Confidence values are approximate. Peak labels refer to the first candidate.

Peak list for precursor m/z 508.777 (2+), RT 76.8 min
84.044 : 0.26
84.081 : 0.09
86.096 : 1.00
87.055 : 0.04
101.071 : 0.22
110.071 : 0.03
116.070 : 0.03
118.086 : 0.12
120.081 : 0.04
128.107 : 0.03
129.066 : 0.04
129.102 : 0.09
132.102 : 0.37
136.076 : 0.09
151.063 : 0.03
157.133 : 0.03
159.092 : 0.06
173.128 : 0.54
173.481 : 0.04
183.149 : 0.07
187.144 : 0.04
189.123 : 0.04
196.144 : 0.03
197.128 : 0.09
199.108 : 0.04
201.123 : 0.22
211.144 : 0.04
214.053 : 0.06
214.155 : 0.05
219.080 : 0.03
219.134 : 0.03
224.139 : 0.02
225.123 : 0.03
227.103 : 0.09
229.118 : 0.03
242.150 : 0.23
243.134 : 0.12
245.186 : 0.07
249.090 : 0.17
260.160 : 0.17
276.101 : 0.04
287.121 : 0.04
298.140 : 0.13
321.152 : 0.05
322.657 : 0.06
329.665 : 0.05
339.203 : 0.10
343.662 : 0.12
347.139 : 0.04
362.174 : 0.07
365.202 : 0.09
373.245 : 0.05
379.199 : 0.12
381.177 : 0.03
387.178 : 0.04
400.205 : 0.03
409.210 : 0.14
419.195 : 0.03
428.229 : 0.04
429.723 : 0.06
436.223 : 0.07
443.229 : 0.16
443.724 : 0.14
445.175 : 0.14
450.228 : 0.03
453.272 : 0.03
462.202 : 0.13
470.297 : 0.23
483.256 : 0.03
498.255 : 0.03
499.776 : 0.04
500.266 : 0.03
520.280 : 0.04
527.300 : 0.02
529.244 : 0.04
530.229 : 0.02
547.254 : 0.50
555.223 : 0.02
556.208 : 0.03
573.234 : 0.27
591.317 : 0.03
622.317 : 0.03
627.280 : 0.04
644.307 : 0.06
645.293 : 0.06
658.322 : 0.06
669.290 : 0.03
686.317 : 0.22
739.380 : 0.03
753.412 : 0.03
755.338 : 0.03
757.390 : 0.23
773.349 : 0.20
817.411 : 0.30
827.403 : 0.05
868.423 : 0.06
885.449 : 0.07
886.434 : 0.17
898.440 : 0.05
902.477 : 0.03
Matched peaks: 132.102 [y1], 260.160 [y2], 373.245 [y3], 470.297 [y4], 249.090 [b2], 362.174 [b3], 419.195 [b4], 547.254 [b5], 644.307 [b6], 757.390 [b7], 885.449 [b8], 242.150 [y2-H2O], 243.134 [y2-NH3], 453.272 [y4-NH3], 483.256 [b5-CH4SO], 529.244 [b5-H2O], 530.229 [b5-NH3], 627.280 [b6-NH3], 739.380 [b7-H2O], 868.423 [b8-NH3], 499.776 [prec-H2O^2+], 500.266 [prec-NH3^2+], 339.203 [int QPL], 84.044 [Imm-Q-NH3], 86.096 [Imm-L/I], 101.071 [Imm-Q]
ID: TM(+15.99)LGQPLQL, 0.99
Elemental formula: C44H77N11O14S
Calculated monoisotopic mass: 1015.5372 Da
Taxon: Homo sapiens
Observed mass: 1015.539 Da
Probable second peptide in the scan: SLPEAM(+15.99)QLL, charge 2, m/z 509.27; its peaks: 201.123 [b2], 245.186 [y2], 498.255 [b5], 520.280 [y4], 591.317 [y5], 645.293 [b6], 773.349 [b7], 817.411 [y7], 886.434 [b8]

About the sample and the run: The biological material was derived from Homo sapiens. The sample: run type: fraction series; strain: SK-N-MC expressing HLA-A*02:01; material: cells; health: Ewing sarcoma; treatment: interferon gamma; dose: 100 IU/mL; time: 24 h; extract: HLA class I peptides (bb7.2 immunoprecipitation); fraction: 1. Data were acquired on peptides that had not been treated with a protease. Run on Orbitrap Fusion, fragmented with HCD.